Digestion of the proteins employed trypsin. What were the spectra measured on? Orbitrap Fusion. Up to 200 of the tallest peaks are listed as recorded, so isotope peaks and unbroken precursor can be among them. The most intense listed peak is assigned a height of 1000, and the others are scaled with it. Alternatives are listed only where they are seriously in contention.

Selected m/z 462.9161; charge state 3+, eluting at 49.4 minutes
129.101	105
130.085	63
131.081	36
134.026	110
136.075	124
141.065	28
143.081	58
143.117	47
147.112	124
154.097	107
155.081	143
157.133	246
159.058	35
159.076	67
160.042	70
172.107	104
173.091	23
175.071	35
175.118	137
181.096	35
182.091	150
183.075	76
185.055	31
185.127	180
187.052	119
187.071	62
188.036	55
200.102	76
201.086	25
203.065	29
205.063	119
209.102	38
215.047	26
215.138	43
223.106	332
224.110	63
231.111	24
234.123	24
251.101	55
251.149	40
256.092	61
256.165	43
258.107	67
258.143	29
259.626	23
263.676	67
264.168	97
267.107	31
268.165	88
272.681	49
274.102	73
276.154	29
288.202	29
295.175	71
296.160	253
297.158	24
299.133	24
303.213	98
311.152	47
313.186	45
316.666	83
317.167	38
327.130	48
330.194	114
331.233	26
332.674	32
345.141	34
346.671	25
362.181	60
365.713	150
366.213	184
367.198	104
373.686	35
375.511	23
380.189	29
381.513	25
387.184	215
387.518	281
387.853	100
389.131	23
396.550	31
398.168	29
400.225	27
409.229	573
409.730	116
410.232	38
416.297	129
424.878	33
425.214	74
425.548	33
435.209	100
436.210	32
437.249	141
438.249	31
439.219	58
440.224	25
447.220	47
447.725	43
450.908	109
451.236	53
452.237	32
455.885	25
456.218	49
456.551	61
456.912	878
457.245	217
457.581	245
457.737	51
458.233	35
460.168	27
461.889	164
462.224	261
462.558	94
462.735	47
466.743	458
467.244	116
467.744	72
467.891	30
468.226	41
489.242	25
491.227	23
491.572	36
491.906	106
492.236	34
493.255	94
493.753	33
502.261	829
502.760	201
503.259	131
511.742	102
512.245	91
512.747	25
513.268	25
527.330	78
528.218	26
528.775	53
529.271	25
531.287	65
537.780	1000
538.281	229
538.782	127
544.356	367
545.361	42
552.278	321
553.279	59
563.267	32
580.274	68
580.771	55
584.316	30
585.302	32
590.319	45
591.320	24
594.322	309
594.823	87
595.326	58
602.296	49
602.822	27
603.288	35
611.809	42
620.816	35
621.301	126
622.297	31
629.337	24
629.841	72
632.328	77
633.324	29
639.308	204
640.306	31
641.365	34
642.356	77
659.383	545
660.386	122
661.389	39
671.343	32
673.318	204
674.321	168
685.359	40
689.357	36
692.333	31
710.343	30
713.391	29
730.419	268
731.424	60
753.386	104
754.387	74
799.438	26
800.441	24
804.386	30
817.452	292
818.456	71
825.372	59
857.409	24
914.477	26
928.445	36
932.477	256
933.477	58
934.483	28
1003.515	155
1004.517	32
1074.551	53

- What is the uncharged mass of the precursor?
  With 1.00728 as the proton mass, (m/z − 1.00728) × 3 = 1385.726 Da.

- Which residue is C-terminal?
  K, lysine.

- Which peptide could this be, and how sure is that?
  QALAADSADQLRK
Match confidence: 0.99

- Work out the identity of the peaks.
  129.101 y1-H2O, 130.085 y1-NH3, 131.081 int(SA-CO), 141.065 int(SA-H2O), 143.081 int(AA), 147.112 y1, 157.133 int(AL-CO), 159.076 int(SA), 172.107 a2, 175.071 int(DS-CO), 182.091 b2-H2O, 183.075 b2-NH3, 185.055 int(DS-H2O), 185.127 int(AL), 187.071 int(AD), 200.102 b2, 203.065 int(DS), 256.092 int(ADS-H2O), 256.165 int(ALA), 258.107 int(AAD), 264.168 y4-NH3²⁺, 272.681 y4²⁺, 274.102 int(ADS), 295.175 b3-H2O, 296.160 b3-NH3, 303.213 y2, 313.186 b3, 330.194 y5²⁺, 345.141 int(AADS), 365.713 y6²⁺, 366.213 b4-H2O, 367.198 b4-NH3, 389.131 int(DSAD), 396.550 y11³⁺, 400.225 y7-H2O²⁺, 409.229 y7²⁺, 409.730 y7²⁺ iso1, 410.232 y7²⁺ iso2, 416.297 y3, 437.249 b5-H2O, 438.249 b5-H2O iso1, 456.912 prec-H2O³⁺, 457.245 prec-H2O³⁺ iso1, 457.581 prec-H2O³⁺ iso2, 457.737 y8-H2O²⁺, 466.743 y8²⁺, 467.244 y8²⁺ iso1, 467.744 y8²⁺ iso2, 493.255 y9-H2O²⁺, 493.753 y9-H2O²⁺ iso1, 502.261 y9²⁺, 502.760 y9²⁺ iso1, 503.259 y9²⁺ iso2, 527.330 y4-NH3, 528.775 y10-H2O²⁺, 529.271 y10-NH3²⁺, 537.780 y10²⁺, 538.281 y10²⁺ iso1, 538.782 y10²⁺ iso2, 544.356 y4, 545.361 y4 iso1, 552.278 b6-H2O, 553.279 b6-H2O iso1, 594.322 y11²⁺, 594.823 y11²⁺ iso1, 595.326 y11²⁺ iso2, 611.809 b12-H2O²⁺, 620.816 b12²⁺, 629.841 y12²⁺, 639.308 b7-H2O, 640.306 b7-H2O iso1, 642.356 y5-NH3, 659.383 y5, 660.386 y5 iso1, 661.389 y5 iso2, 710.343 b8-H2O, 713.391 y6-NH3, 730.419 y6, 731.424 y6 iso1, 799.438 y7-H2O, 800.441 y7-H2O iso1, 817.452 y7, 818.456 y7 iso1, 825.372 b9-H2O, 932.477 y8, 933.477 y8 iso1, 934.483 y8 iso2, 1003.515 y9, 1004.517 y9 iso1, 1074.551 y10